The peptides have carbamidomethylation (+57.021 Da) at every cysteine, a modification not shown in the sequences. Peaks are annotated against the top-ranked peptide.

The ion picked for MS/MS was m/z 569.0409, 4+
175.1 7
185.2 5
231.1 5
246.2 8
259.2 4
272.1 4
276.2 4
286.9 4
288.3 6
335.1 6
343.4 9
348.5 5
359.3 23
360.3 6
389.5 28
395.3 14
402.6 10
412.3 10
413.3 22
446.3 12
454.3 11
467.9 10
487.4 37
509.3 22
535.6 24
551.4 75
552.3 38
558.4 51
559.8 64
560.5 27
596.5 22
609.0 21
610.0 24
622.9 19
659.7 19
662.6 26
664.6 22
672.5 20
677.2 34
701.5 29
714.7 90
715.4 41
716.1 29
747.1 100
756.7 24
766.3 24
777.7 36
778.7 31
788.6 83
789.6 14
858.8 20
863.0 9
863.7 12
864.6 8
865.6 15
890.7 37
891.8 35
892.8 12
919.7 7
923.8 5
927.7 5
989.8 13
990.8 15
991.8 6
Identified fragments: 175.1 is y1 | 288.3 is y2 | 335.1 is b3 | 359.3 is y3 | 360.3 is y3 M+1 | 487.4 is y4 | 558.4 is y5 | 609.0 is y18^3 | 715.4 is b14^2 | 766.3 is b15^2 | 858.8 is b17^2 | 863.0 is y17^2
Rank 1: GNYDVLVNVHGGGFTGQAQAIR [very strong]
Molecular formula: C99H153N31O31; Calculated monoisotopic mass: 2272.1349 Da; Precursor error: -0.2 ppm; Intensity explained: 17%; Backbone bonds with an ion: 10 of 21; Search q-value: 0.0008; Organism: Staphylococcus aureus; Precursor neutral mass: 2272.134 Da

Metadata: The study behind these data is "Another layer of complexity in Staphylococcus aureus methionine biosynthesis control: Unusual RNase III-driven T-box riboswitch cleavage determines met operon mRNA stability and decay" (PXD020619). The sample material stems from Staphylococcus aureus subsp. aureus str. Newman. The sample: strain: Newman; material: cells; medium: chemically defined medium without methionine; treatment: methionine addition after methionine deprivation; dose: 10 mM methionine. Cleaved with trypsin. Fragment tolerance: 0.5 m/z.